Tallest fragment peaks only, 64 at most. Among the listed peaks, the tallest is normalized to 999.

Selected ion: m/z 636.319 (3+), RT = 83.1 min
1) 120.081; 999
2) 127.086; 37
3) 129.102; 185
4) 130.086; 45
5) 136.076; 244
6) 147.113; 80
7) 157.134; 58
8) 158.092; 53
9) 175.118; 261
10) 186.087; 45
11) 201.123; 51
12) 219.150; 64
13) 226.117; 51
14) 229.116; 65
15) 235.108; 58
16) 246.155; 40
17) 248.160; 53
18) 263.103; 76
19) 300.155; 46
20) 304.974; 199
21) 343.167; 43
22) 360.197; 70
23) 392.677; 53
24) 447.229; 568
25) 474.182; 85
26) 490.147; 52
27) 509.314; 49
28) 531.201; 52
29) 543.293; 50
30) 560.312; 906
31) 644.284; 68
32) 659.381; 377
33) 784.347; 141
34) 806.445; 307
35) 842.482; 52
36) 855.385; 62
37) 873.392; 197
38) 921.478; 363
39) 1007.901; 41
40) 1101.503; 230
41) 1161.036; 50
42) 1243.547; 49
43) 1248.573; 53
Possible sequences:
1. KDDN(deam)GIGTAIDFVLSNAR, fairly confident
Modifications: deamidation on N4
Share of listed intensity explained: 80%
Cleavages seen: 12 of 17
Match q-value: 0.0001
Order not fixed by the main ion series: K1-N4, G7-A9
Assigned peaks: Imm-F = 120.081, y5+ = 560.312, y4+ = 447.229, y6+ = 659.381, y8+ = 921.478, y7+ = 806.445, y1+ = 175.118, b11+ = 1101.503, b9+ = 873.392, b8-H2O+ = 784.347, b4+ = 474.182, int DF = 263.103, y3+ = 360.197, b6+ = 644.284, int ID = 229.116, b9-H2O+ = 855.385, int DF-CO = 235.108, y1-NH3+ = 158.092, b8-H2O++ = 392.677, b12+ = 1248.573, b5+ = 531.201, b2-H2O+ = 226.117, int LS = 201.123, int AID = 300.155, int NA = 186.087, y3-NH3+ = 343.167, y2+ = 246.155

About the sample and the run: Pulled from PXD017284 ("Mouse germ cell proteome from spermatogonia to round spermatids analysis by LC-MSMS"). This one is from Mus musculus. Conditions of this sample: material: male germ cells; fraction: fraction 3. Enzyme: trypsin. The measurements used Q Exactive HF as the mass spectrometer and HCD for fragmentation.